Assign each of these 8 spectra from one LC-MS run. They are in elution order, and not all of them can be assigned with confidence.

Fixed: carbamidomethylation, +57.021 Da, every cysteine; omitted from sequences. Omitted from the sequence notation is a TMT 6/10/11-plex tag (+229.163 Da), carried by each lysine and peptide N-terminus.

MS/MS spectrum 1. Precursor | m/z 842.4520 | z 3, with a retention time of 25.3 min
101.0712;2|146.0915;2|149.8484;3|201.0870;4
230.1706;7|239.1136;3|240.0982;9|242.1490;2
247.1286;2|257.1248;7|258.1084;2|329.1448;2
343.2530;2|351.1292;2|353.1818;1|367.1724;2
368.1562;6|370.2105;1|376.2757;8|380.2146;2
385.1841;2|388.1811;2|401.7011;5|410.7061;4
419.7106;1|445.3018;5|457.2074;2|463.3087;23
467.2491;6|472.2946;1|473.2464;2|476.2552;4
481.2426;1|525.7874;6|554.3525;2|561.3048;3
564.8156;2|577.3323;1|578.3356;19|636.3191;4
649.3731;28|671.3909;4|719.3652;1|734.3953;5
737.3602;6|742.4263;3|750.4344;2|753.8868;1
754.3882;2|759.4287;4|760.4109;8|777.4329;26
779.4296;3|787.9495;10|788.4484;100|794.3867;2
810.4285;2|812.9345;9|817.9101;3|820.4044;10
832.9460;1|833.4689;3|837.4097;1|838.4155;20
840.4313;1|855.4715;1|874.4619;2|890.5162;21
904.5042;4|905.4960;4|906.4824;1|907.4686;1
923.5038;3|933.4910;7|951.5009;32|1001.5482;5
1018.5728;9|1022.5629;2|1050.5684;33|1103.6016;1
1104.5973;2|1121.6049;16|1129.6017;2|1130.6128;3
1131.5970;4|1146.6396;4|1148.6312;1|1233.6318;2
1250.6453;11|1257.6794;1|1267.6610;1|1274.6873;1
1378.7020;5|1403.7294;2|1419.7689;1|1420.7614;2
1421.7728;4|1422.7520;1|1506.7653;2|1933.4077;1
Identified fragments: 101.0712 (Q immonium), 201.0870 (int AE), 230.1706 (tag ion), 240.0982 (int EQ-H2O), 242.1490 (int QL), 257.1248 (int QQ), 258.1084 (int EQ), 329.1448 (int AEQ), 370.2105 (int QQL), 376.2757 (y1), 380.2146 (y5-H2O(2+)), 385.1841 (int QQQ), 445.3018 (y2-H2O), 457.2074 (int AEQQ), 463.3087 (y2), 561.3048 (y3-NH3), 564.8156 (y8-H2O(2+)), 578.3356 (y3), 636.3191 (b3), 649.3731 (y4), 737.3602 (b4), 760.4109 (y5-NH3), 777.4329 (y5), 820.4044 (b5-H2O), 838.4155 (b5), 890.5162 (y6), 923.5038 (a6), 933.4910 (b6-H2O), 951.5009 (b6), 1001.5482 (y7-NH3), 1018.5728 (y7), 1050.5684 (b7), 1103.6016 (b8-H2O), 1104.5973 (b8-H2O 13C), 1121.6049 (b8), 1129.6017 (y8-NH3), 1130.6128 (y8-NH3 13C), 1146.6396 (y8), 1233.6318 (b9-NH3), 1250.6453 (b9), 1274.6873 (y9), 1378.7020 (b10), 1403.7294 (y10), 1506.7653 (b11)
Plausible peptides:
1) NEYTTLVAEQQQLQADSK isolated at M+1, confident
Modified residues: only the fixed ones
Elemental formula: C103[13C]8H180N26[15N]2O38
Protein's organism: Chlamydomonas reinhardtii
Observed mass: 2524.334 Da (M+1 peak)

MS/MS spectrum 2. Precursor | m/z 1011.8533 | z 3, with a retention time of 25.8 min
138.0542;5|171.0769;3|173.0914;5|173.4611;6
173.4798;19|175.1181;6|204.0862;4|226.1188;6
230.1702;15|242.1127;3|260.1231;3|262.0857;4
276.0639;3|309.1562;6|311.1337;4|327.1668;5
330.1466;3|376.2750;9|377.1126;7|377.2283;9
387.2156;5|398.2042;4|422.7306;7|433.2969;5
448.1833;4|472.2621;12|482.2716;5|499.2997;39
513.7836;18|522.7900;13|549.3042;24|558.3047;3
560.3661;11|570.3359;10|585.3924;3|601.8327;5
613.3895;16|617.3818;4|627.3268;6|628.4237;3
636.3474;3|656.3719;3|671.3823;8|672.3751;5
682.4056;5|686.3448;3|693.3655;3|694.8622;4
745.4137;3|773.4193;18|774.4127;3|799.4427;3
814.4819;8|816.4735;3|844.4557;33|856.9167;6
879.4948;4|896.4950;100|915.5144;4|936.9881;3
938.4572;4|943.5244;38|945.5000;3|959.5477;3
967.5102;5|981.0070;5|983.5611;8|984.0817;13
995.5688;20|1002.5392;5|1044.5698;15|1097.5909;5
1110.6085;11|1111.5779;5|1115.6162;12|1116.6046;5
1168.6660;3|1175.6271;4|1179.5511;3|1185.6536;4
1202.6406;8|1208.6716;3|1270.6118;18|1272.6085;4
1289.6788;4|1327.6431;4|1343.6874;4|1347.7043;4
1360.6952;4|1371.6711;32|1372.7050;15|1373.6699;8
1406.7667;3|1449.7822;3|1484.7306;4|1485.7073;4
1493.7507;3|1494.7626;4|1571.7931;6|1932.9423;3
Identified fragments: 173.0914 (int TA), 175.1181 (y1), 226.1188 (int PQ), 230.1702 (tag ion), 242.1127 (int TAS-H2O), 260.1231 (int TAS), 262.0857 (int TC), 276.0639 (int CD), 309.1562 (int PQT-H2O), 327.1668 (int PQT), 377.1126 (int TCD), 398.2042 (int PQTA), 482.2716 (y5-NH3), 499.2997 (y5), 570.3359 (y6), 585.3924 (a5), 613.3895 (b5), 671.3823 (y7), 686.3448 (y13(2+)), 773.4193 (b6), 799.4427 (y8), 844.4557 (b7), 896.4950 (y9), 943.5244 (b8), 995.5688 (y10), 1044.5698 (b9), 1097.5909 (b10-H2O), 1110.6085 (y11), 1115.6162 (b10), 1202.6406 (b11), 1270.6118 (y12), 1289.6788 (b12), 1360.6952 (b13), 1371.6711 (y13), 1484.7306 (y14), 1571.7931 (y15)
Plausible peptides:
1) VGGAVCAVTASSATSITCDVPQTAPAGVR isolated at M+1, confident
Modified residues: only the fixed ones
Elemental formula: C123[13C]4H215N36[15N]O44S2
Protein's organism: Chlamydomonas reinhardtii
Observed mass: 3032.538 Da (M+1 peak)

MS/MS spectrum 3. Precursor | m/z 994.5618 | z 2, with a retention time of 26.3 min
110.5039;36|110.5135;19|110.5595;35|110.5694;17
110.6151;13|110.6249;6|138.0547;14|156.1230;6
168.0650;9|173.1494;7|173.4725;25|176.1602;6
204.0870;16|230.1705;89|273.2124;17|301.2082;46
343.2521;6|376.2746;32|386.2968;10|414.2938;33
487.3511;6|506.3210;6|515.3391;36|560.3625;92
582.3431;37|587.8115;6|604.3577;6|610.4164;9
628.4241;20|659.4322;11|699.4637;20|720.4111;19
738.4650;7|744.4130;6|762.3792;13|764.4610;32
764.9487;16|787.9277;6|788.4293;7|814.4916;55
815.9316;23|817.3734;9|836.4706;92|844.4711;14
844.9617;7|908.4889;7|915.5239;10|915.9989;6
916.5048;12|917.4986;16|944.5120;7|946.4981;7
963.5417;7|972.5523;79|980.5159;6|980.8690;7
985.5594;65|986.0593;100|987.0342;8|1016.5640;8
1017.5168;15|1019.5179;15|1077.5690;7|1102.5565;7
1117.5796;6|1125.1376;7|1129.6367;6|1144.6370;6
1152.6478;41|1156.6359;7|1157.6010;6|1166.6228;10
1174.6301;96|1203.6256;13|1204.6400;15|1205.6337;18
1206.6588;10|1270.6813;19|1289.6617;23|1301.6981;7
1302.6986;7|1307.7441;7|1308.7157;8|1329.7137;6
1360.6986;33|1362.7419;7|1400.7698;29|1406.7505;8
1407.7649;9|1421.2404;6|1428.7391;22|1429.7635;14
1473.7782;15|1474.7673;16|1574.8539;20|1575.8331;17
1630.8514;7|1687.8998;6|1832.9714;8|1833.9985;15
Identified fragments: nothing assigned
Plausible peptides: no peptide assigned
Observed mass: 1987.109 Da

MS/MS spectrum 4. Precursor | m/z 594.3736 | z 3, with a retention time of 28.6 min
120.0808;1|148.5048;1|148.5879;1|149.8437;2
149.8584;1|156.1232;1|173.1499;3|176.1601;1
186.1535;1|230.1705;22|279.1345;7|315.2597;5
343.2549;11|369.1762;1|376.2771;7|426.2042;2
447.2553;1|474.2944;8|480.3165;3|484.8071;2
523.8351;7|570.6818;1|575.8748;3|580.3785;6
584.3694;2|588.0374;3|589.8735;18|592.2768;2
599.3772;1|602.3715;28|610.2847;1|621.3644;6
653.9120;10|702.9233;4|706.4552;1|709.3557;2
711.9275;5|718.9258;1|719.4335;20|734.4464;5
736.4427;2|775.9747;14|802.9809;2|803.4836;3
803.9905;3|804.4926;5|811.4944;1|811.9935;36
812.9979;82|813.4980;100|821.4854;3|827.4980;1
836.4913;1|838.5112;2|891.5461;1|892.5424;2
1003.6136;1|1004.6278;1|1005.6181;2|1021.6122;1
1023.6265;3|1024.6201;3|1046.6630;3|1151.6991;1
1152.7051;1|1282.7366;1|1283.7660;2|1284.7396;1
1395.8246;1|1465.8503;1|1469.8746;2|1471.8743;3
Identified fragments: 120.0808 (F immonium), 230.1705 (tag ion), 315.2597 (a1), 343.2549 (b1), 376.2771 (y1), 474.2944 (b2), 480.3165 (y4(2+)), 523.8351 (y5(2+)), 580.3785 (y6(2+)), 588.0374 (precursor-H2O(3+)), 589.8735 (b6(2+)), 602.3715 (y3), 621.3644 (b3), 653.9120 (y7(2+)), 702.9233 (b8(2+)), 706.4552 (a4), 719.4335 (y8(2+)), 734.4464 (b4), 821.4854 (b5), 1046.6630 (y5)
Plausible peptides:
1) LMFLSKPEK isolated at M+1, confident
Modified residues: only the fixed ones
Elemental formula: C75[13C]12H145N14[15N]3O19S
Protein's organism: Chlamydomonas reinhardtii
Observed mass: 1780.099 Da (M+1 peak)

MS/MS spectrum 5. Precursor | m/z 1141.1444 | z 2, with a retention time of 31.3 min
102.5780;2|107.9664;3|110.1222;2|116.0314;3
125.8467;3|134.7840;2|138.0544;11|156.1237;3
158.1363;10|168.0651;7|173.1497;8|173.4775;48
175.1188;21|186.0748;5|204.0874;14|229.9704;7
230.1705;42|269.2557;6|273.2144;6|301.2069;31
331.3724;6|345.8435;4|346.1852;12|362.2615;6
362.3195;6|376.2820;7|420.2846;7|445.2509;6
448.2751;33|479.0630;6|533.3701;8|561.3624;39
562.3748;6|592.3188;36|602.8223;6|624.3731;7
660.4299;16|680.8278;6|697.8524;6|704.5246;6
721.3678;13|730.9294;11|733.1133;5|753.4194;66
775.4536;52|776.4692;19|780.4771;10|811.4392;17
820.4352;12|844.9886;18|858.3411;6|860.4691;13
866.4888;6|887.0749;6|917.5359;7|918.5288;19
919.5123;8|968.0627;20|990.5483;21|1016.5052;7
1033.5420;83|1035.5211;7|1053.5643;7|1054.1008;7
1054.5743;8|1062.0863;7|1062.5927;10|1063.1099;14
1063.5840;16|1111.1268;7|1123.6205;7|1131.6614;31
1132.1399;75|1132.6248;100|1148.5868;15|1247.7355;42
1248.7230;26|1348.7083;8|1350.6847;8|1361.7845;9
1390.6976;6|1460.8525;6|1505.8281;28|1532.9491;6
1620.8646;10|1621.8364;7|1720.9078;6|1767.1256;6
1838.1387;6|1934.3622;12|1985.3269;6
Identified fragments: 175.1188 (y1), 230.1705 (tag ion), 273.2144 (a1), 301.2069 (b1), 346.1852 (y3), 420.2846 (a2), 445.2509 (y4), 448.2751 (b2), 533.3701 (a3), 561.3624 (b3), 592.3188 (y5), 660.4299 (b4), 721.3678 (y6), 730.9294 (b9(2+)), 753.4194 (y11(2+)), 775.4536 (b5), 780.4771 (b10(2+)), 820.4352 (y7), 844.9886 (b11(2+)), 860.4691 (y13(2+)), 918.5288 (b12(2+)), 919.5123 (y8), 968.0627 (b13(2+)), 990.5483 (y15(2+)), 1016.5052 (y9-NH3), 1033.5420 (y9), 1132.1399 (precursor-NH3(2+)), 1148.5868 (y10), 1247.7355 (b7), 1361.7845 (b8), 1460.8525 (b9), 1505.8281 (y11), 1620.8646 (y12)
Plausible peptides:
1) AFLVDKDNVVEFVGNR isolated at M+1, confident
Modified residues: only the fixed ones
Elemental formula: C98[13C]8H168N24[15N]2O29
Protein's organism: Chlamydomonas reinhardtii
Observed mass: 2280.274 Da (M+1 peak)

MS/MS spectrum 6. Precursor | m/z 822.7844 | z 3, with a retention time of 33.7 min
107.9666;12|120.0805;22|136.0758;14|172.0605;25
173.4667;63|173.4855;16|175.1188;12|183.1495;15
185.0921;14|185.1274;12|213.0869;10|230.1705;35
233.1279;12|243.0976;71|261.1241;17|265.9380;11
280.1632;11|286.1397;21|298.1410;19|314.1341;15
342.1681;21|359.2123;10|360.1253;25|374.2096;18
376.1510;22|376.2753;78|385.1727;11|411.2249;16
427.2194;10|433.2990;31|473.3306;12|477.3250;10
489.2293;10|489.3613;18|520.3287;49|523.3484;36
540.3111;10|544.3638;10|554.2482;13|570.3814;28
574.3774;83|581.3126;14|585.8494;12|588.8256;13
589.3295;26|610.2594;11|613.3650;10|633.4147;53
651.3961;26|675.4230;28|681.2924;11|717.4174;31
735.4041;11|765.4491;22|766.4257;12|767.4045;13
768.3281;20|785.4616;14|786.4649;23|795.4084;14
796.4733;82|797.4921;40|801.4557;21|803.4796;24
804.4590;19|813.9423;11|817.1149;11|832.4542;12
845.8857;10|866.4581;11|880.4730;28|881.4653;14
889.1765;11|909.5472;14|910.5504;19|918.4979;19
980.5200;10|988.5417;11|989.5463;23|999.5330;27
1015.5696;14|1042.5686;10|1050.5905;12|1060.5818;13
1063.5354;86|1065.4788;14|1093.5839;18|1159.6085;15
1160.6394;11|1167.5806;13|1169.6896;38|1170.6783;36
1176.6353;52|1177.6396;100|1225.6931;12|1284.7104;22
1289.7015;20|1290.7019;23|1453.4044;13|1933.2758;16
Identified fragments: 120.0805 (F immonium), 230.1705 (tag ion), 286.1397 (int GDL), 374.2096 (int ILM[Oxidation]), 376.2753 (y1), 523.3484 (y2), 570.3814 (b3), 589.3295 (y8(2+)), 651.3961 (y3), 717.4174 (b4), 765.4491 (y4), 801.4557 (precursor-CH4SO(3+)), 804.4590 (b5), 817.1149 (precursor-NH3(3+)), 866.4581 (y14-H2O(2+)), 880.4730 (y5), 999.5330 (b8-CH4SO), 1063.5354 (b8), 1159.6085 (b9-NH3), 1176.6353 (b9), 1177.6396 (y8), 1289.7015 (b10), 1290.7019 (y9)
Plausible peptides:
1) NILM[Oxidation]SSGDLLPSLN[Deamidated]NQFK, leaning
2) NILM[Oxidation]SSGDLLPSLNN[Deamidated]QFK, doubtful
Too few site-determining ions to place the modification firmly.
Protein's organism: Chlamydomonas reinhardtii
Observed mass: 2465.331 Da

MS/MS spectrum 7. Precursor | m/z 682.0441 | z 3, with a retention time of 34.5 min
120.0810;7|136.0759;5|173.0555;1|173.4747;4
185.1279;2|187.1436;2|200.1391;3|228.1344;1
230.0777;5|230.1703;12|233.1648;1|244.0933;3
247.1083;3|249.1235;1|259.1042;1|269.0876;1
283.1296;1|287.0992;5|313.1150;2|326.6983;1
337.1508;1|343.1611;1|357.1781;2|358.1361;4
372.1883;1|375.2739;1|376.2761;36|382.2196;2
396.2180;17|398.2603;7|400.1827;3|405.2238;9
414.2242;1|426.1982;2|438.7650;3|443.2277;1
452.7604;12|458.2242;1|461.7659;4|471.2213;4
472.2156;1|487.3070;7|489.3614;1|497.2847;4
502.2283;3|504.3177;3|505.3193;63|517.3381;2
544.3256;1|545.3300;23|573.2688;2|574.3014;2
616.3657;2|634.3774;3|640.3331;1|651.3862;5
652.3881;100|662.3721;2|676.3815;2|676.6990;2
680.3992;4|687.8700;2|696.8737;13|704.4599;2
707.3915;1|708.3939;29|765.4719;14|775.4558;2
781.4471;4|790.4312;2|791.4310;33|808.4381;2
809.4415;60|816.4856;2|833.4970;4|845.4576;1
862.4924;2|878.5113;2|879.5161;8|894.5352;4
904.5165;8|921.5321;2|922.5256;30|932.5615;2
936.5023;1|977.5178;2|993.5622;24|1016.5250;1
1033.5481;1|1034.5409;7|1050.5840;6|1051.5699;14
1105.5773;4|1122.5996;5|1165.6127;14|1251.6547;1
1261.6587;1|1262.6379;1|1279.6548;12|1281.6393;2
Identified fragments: 120.0810 (F immonium), 136.0759 (Y immonium), 173.0555 (int GD), 185.1279 (int LA), 200.1391 (int NL-CO), 228.1344 (int NL), 230.0777 (int DN), 230.1703 (tag ion), 244.0933 (int AGD), 287.0992 (int GDN), 326.6983 (y3(2+)), 343.1611 (int DNL), 357.1781 (int LAGD), 358.1361 (int AGDN), 376.2761 (y1), 398.2603 (b2), 400.1827 (int GDNL), 487.3070 (y2-H2O), 505.3193 (y2), 517.3381 (a3), 545.3300 (b3), 634.3774 (y3-H2O), 652.3881 (y3), 680.3992 (a4), 708.3939 (b4), 765.4719 (y4), 781.4471 (a5), 791.4310 (b5-H2O), 809.4415 (b5), 862.4924 (y5-NH3), 879.5161 (y5), 894.5352 (a6), 904.5165 (b6-H2O), 922.5256 (b6), 977.5178 (y6-NH3), 993.5622 (b7), 1033.5481 (y7-H2O), 1034.5409 (y7-NH3), 1050.5840 (b8), 1051.5699 (y7), 1105.5773 (y8-NH3), 1122.5996 (y8), 1165.6127 (b9), 1251.6547 (a10), 1262.6379 (b10-NH3), 1279.6548 (b10)
Plausible peptides:
1) PAFYTLAGDNLFEK, confident
Modified residues: only the fixed ones
Elemental formula: C91[13C]8H148N18[15N]2O26
Protein's organism: Chlamydomonas reinhardtii
Observed mass: 2043.110 Da

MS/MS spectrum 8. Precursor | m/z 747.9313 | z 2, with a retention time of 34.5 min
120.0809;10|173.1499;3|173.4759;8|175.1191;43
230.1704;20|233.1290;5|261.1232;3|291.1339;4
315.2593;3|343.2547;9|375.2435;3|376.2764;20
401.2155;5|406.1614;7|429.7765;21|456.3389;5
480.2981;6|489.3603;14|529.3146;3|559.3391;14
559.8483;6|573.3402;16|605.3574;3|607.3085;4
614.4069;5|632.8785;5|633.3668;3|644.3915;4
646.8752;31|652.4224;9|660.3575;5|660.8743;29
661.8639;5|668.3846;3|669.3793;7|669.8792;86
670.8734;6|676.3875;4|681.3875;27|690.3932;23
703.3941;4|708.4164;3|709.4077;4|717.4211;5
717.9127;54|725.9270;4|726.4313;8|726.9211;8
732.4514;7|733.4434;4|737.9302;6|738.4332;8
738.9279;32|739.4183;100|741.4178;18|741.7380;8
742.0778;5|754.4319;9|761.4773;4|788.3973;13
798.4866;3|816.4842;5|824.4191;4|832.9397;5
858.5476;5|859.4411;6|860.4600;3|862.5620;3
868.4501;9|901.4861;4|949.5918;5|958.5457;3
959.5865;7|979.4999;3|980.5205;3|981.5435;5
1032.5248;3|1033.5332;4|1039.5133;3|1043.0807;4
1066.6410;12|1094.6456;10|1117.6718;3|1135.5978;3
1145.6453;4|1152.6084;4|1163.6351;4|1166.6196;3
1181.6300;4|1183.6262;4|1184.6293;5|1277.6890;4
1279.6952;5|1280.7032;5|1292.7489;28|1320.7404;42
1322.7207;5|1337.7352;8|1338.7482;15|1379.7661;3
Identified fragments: 120.0809 (F immonium), 175.1191 (y1), 230.1704 (tag ion), 315.2593 (a1), 343.2547 (b1), 401.2155 (y3), 456.3389 (b2), 738.9279 (precursor-H2O(2+)), 739.4183 (precursor-NH3(2+)), 741.4178 (y7), 754.4319 (b4), 1039.5133 (y9), 1094.6456 (b8), 1152.6084 (y10), 1292.7489 (a10), 1320.7404 (b10)
Plausible peptides:
1) LLFELGGIPER + a sodium ion in place of a proton (+21.982 Da) (site open), fairly confident
Observed mass: 1493.848 Da

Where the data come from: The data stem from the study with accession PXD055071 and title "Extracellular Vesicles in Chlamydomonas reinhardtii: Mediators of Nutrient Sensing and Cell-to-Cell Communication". Species sampled: Chlamydomonas reinhardtii. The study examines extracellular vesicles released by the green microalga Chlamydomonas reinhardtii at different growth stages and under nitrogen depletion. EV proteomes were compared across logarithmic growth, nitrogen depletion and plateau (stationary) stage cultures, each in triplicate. Conditions of this sample: material: extracellular vesicles from culture medium. Peptides were generated by digestion with trypsin. How were the spectra acquired? On Orbitrap Fusion, using HCD.